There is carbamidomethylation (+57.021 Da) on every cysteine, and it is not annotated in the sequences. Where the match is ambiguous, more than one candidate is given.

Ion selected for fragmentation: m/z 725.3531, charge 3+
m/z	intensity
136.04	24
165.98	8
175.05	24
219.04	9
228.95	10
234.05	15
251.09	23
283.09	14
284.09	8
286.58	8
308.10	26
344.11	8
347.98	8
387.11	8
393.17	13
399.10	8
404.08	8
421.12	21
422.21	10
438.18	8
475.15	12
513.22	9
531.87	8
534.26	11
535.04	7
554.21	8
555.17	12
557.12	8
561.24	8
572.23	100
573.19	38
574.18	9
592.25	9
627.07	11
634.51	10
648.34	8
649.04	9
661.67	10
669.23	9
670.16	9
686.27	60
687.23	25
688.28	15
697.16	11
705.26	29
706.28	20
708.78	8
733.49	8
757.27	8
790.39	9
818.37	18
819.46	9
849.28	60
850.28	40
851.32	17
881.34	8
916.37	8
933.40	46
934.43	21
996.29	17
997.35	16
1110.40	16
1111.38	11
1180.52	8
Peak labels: 175.05 (y(1)); 404.08 (y(3)); 475.15 (y(4)); 572.23 (y(5)); 286.58 (y(5)++); 686.27 (y(6)); 849.28 (y(7)); 996.29 (y(8)); 1110.40 (y(9)); 251.09 (b(2)); 308.10 (b(3)); 421.12 (b(4)); 534.26 (b(5)); 648.34 (b(6)); 705.26 (b(7)); 818.37 (b(8)); 933.40 (b(9)); 387.11 (y(3)-NH3); 554.21 (y(5)-H2O); 555.17 (y(5)-NH3); 669.23 (y(6)-NH3); 916.37 (b(9)-NH3); 393.17 (a(4)); 790.39 (a(8)); 136.04 (imm(Y)); 573.19 (y(5) M+1); 687.23 (y(6) M+1); 819.46 (b(8) M+1); 934.43 (b(9) M+1); 1111.38 (y(9) M+1)
Likeliest peptide: LHGILNGIDMNFYNPANDR
Posterior probability: 0.99
Alternatives: nothing close
Elemental formula: C95H144N28O29S
Calculated monoisotopic mass: 2173.0375 Da
Matched intensity: 65%
Backbone bonds with an ion: 16 of 18
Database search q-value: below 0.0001
Protein match: Glycogen synthase (glgA, Q113E3)
Species: Trichodesmium erythraeum
Neutral mass: 2173.037 Da

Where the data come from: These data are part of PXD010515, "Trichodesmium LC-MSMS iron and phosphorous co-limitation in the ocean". Species of origin: Trichodesmium erythraeum IMS101. Recorded for this sample: strain: IMS101. Protease used: trypsin. Mass spectrometer used: Orbitrap Fusion. Low-resolution MS/MS; allow 0.5 m/z on fragment masses.